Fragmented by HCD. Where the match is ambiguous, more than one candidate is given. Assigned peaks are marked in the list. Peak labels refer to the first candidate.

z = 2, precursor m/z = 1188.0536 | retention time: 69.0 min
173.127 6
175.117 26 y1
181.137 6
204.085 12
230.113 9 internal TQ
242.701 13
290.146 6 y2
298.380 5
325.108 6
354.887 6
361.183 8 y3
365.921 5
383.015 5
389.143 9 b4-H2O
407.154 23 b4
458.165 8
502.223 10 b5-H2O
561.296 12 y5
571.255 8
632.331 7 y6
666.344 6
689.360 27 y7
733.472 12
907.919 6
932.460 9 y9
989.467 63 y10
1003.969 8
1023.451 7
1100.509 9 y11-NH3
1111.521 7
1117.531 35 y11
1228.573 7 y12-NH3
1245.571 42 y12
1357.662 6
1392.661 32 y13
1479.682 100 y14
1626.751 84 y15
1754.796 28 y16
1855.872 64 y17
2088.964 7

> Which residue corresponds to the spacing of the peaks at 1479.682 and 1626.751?
A difference of 147.069 is observed; it matches phenylalanine (F), residue mass 147.068.

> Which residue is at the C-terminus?
R (arginine).

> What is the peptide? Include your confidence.
1. FGDSITQFSFQQGGWGASLADR [almost certain]

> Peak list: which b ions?
b4.